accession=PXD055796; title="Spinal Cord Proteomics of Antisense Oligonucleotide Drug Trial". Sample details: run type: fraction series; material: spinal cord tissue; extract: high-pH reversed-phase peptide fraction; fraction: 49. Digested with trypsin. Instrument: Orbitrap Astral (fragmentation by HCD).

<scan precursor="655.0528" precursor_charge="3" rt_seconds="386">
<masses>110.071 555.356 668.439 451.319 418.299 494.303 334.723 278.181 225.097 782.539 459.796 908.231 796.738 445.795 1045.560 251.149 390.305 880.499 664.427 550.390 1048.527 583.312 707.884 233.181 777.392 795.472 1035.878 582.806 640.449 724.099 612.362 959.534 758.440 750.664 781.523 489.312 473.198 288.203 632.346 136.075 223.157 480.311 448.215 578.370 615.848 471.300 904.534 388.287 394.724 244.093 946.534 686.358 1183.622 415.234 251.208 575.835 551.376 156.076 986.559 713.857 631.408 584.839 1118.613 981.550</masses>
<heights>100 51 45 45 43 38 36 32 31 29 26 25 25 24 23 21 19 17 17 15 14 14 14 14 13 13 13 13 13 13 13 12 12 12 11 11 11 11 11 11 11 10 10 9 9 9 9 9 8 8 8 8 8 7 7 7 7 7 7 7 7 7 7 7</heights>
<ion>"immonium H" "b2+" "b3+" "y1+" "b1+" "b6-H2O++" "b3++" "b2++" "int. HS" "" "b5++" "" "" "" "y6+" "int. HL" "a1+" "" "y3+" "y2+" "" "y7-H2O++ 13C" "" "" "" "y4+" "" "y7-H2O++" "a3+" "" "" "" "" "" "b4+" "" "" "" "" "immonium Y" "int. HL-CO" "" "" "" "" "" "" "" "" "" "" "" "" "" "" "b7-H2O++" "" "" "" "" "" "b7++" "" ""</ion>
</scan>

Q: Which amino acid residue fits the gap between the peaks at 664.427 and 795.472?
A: They sit 131.045 apart, and that matches methionine (M) (residue mass 131.040).

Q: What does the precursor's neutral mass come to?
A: 1962.137 Da, the result of (m/z minus 1.00728) times 3.

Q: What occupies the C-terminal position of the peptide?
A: K, that is, lysine.

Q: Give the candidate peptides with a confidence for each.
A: (tmtpro)-LHLLHSYMNVK(tmtpro) [0.99]

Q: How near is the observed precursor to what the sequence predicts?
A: The expected m/z is 655.0529, making the error -0.2 ppm.